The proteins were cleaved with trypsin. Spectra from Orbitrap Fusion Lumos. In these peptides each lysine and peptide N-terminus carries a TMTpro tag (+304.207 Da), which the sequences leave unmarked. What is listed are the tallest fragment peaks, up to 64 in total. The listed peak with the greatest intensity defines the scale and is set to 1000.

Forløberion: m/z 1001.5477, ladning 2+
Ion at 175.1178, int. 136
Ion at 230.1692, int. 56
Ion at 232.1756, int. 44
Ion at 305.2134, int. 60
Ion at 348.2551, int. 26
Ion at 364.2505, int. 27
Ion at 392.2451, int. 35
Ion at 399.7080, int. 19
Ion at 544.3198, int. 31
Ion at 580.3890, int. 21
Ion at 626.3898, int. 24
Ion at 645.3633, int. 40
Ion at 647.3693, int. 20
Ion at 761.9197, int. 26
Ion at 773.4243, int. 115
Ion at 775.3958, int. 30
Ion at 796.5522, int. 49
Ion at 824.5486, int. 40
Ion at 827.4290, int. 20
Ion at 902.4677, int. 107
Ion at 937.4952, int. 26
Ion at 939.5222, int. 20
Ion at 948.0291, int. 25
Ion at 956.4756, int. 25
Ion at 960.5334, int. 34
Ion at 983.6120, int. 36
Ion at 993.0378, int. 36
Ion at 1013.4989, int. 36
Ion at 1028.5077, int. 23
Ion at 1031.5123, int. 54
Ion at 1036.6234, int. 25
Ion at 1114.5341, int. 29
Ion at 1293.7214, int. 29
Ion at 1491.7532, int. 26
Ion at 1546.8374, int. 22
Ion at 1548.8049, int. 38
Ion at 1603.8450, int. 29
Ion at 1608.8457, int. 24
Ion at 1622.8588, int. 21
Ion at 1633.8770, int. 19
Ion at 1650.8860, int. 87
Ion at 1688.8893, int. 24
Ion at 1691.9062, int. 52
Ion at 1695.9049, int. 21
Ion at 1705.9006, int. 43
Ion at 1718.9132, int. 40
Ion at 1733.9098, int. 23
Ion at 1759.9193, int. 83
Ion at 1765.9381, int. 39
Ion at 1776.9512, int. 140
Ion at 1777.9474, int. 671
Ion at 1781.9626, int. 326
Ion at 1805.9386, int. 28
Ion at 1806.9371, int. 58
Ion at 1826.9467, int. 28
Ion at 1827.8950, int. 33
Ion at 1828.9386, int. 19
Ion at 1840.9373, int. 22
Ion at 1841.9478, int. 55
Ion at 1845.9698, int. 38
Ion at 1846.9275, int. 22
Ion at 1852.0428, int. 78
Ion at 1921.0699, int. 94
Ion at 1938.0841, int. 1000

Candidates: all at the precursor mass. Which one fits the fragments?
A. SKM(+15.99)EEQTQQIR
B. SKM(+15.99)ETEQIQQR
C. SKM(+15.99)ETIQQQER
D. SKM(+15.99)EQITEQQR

A fits best.

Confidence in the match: confident, 99%
Fragment matches: y1 (175.1178) | cleaved tag (305.2134) | a1 (364.2505) | b1 (392.2451) | y4 (544.3198) | y5 (645.3633) | y6 (773.4243) | a2 (796.5522) | b2 (824.5486) | y7 (902.4677) | p-NH3(2+) (993.0378) | y8-H2O (1013.4989) | y8 (1031.5123) | b4-CH4SO (1036.6234) | b6-CH4SO (1293.7214) | y10-CH4SO (1546.8374) | b9-CH4SO (1650.8860)